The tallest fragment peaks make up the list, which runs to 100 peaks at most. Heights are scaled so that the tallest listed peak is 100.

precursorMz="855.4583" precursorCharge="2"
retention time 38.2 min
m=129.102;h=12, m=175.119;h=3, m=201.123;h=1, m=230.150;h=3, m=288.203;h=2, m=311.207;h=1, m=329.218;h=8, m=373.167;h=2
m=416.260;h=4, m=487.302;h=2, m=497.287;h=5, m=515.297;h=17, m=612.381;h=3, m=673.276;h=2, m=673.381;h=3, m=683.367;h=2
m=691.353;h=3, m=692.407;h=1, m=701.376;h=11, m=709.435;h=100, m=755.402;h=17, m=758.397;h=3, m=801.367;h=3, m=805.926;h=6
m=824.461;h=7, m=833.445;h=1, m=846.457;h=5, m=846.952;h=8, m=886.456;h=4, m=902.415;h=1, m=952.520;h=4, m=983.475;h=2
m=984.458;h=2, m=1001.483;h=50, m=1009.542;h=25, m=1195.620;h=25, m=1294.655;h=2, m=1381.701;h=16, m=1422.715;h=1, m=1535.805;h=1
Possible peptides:
  VTKWWGQDPPVQLR [almost certain, 99%]
Calculated monoisotopic mass: 1708.9049 Da
Precursor error: -1.7 ppm
Matched intensity: 95%
Cleavages seen: 12 of 13
Order not shown by the fragments: P10-V11
Assigned peaks: 175.119 [y1], 201.123 [b2], 230.150 [int TK], 288.203 [y2], 311.207 [b3-H2O], 329.218 [b3], 373.167 [int WW], 416.260 [y3], 487.302 [a4], 497.287 [b4-H2O], 515.297 [b4], 612.381 [y5], 673.381 [a5], 683.367 [b5-H2O], 691.353 [y11^2], 692.407 [y6-NH3], 701.376 [b5], 709.435 [y6], 755.402 [y12^2], 758.397 [b6], 805.926 [y13^2], 824.461 [y7], 846.457 [p-H2O^2], 846.952 [p-NH3^2], 886.456 [b7], 952.520 [y8], 983.475 [b8-H2O], 984.458 [b8-NH3], 1001.483 [b8], 1009.542 [y9], 1195.620 [y10], 1294.655 [b11], 1381.701 [y11], 1422.715 [b12], 1535.805 [b13]

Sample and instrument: The fragmentation method was HCD. Source: synthetic peptides.